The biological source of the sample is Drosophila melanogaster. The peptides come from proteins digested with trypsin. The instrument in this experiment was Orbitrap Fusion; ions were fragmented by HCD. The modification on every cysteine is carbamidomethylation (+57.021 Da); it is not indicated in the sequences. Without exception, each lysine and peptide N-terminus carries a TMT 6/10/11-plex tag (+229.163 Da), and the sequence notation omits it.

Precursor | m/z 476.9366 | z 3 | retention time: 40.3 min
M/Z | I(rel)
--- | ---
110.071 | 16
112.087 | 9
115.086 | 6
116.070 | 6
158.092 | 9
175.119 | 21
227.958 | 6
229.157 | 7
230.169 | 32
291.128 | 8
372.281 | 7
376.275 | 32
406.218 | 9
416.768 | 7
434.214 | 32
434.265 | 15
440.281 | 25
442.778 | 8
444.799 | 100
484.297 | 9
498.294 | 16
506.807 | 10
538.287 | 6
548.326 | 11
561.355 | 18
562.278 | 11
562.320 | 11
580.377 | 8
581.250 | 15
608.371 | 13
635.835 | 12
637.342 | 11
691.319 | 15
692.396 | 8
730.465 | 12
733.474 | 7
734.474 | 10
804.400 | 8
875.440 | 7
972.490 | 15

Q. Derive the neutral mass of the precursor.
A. 1427.788 Da, calculated as (m/z − 1.00728) × 3.

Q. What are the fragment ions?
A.
* 175.119 = y1
* 434.214 = y3
* 562.278 = y4
* 691.319 = y5
* 804.400 = y6
* 875.440 = y7
* 972.490 = y8
* 229.157 = b2 2+
* 434.265 = b6 2+
* 498.294 = b7 2+
* 562.320 = b8 2+
* 158.092 = y1-NH3
* 440.281 = b2-NH3
* 608.371 = b4-NH3
* 112.087 = immonium R-NH3
* 230.169 = cleaved tag

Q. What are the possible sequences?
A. ARPALEQQMR
How sure: almost certain